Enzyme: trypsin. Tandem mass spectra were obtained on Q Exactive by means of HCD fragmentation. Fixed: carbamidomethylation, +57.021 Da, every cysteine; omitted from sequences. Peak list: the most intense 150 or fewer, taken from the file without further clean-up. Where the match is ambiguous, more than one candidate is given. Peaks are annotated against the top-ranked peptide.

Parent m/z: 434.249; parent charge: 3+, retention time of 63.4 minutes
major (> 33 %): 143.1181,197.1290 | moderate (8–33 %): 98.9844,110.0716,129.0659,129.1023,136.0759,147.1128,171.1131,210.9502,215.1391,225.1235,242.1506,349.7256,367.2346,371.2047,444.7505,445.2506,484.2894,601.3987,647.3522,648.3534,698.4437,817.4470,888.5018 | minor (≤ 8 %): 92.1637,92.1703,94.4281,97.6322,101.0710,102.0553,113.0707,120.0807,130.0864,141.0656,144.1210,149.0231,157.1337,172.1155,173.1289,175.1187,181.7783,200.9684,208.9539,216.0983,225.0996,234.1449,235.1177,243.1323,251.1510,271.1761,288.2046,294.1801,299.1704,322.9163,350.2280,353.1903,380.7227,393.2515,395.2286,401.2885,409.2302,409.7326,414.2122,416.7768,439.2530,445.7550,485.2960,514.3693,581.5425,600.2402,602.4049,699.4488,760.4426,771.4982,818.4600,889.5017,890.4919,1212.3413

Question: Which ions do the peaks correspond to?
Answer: 147.1128: y1 +K; 234.1449: y2 +S; 371.2047: y3 +H; 484.2894: y4 +L; 647.3522: y5 +Y; 760.4426: y6 +L; 380.7227: y6(2+); 409.2302: y7(2+) +G; 888.5018: y8 +A; 444.7505: y8(2+); 243.1323: b2 +EL; 817.4470: b8; 129.1023: y1-18; 130.0864: y1-17; 353.1903: y3-18; 225.1235: b2-18; 395.2286: b4-18; 102.0553: a1; 215.1391: a2; 242.1506: int(GIA); 299.1704: int(GIAG); 414.2122: int(YLH); 110.0716: immonium H; 136.0759: immonium Y; 445.2506: y8(2+) iso1; 445.7550: y8(2+) iso2; 485.2960: y4 iso1; 648.3534: y5 iso1; 889.5017: y8 iso1

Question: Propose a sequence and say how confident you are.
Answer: {"ELGIAGLYLHSK": "99%"}

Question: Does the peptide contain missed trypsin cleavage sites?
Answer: None were missed.